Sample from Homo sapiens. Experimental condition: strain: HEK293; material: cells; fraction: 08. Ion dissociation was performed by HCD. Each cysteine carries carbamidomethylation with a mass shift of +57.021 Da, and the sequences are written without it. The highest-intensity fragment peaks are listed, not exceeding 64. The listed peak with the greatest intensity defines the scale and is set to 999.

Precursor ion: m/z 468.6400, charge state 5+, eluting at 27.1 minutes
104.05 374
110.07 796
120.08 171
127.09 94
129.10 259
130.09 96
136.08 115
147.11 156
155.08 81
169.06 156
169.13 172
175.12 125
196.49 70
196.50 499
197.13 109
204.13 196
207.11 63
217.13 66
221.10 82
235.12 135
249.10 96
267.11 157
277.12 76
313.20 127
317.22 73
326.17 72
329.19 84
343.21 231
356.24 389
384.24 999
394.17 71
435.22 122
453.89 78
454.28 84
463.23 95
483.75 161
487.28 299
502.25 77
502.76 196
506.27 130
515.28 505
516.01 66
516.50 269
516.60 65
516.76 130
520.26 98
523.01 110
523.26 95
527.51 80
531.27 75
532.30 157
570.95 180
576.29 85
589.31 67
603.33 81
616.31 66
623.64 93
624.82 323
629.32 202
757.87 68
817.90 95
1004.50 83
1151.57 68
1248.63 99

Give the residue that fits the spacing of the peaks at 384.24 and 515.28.
Gap: 131.04 | Match: methionine (M) | Residue mass: 131.04

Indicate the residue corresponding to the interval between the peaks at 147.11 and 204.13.
Gap: 57.02 | Match: glycine (G) | Residue mass: 57.02

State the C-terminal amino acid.
K = lysine.

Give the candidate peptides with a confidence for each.
RGVAMNPVEHPFGGGNHQHIGK (confidence 99%)

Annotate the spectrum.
{"y1+": 147.11, "y2+": 204.13, "y3+": 317.22, "y4+": 454.28, "y10+": 1004.50, "y10++": 502.76, "y11+": 1151.57, "y11++": 576.29, "y12+": 1248.63, "y12++": 624.82, "y14++": 757.87, "y16+++": 570.95, "b3+": 313.20, "b4+": 384.24, "b5+": 515.28, "b6+": 629.32, "y1-H2O+": 129.10, "y1-NH3+": 130.09, "y12-NH3++": 616.31, "a4+": 356.24, "a5+": 487.28, "internal PV-CO": 169.13, "internal PV": 197.13, "internal HP": 235.12, "internal EH-H2O": 249.10, "internal EH": 267.11, "internal PVE": 326.17, "internal PVEH": 463.23, "Imm-M": 104.05, "Imm-H": 110.07, "Imm-F": 120.08}

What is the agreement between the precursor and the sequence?
The error is +5.7 ppm, given a calculated m/z of 468.6373.

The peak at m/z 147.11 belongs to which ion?
m/z 147.11 = y1+; the last residue (K), charge 1+.

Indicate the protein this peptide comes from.
Large ribosomal subunit protein uL2 (RPL8, P62917), residues 200 to 221.